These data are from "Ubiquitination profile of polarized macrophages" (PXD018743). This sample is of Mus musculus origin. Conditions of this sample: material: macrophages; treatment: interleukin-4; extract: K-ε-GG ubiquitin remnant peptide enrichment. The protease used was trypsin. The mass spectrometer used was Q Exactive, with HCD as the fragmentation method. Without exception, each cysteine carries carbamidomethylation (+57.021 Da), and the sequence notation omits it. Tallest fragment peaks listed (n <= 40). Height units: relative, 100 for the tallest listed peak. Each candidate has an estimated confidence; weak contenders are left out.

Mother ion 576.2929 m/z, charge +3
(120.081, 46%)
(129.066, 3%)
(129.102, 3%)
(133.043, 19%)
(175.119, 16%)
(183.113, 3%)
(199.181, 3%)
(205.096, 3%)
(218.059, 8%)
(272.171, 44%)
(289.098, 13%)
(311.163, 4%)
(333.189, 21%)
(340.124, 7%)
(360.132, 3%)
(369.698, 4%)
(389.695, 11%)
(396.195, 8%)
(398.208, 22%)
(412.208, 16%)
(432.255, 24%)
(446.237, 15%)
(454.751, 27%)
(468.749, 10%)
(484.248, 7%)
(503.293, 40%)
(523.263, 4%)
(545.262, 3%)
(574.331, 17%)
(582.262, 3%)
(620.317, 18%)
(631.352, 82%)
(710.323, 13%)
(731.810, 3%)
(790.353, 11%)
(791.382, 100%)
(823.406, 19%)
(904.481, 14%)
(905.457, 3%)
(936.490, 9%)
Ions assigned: y1 +R (175.119), y3 +GT (333.189), y4 +V (432.255), y5 +A (503.293), y6 +A (574.331), y7 +G (631.352), y8 +C (791.382), y8^2 (396.195), b3 +DSH (340.124), b4 +K(+114.04) (582.262), b5 +Q (710.323), b6 +L (823.406), b6^2 (412.208), b7 +L (936.490), b7^2 (468.749), internal GA (129.066), internal CG (218.059), internal CGA (289.098), internal CGAA (360.132), imm(C(cam)) (133.043)
Leading candidate: DSHK(+114.04)QLLCGAAVGTR - confident, 99%
Chemical formula: C70H119N25O24S
Monoisotopic mass: 1725.8581 Da
Mass error: -0.7 ppm
Bond coverage: 11 of 14
Protein: Inosine-5'-monophosphate dehydrogenase 1 (Impdh1, P50096)
Neutral mass: 1725.857 Da
Order taken from the database: D1-H3, G13-T14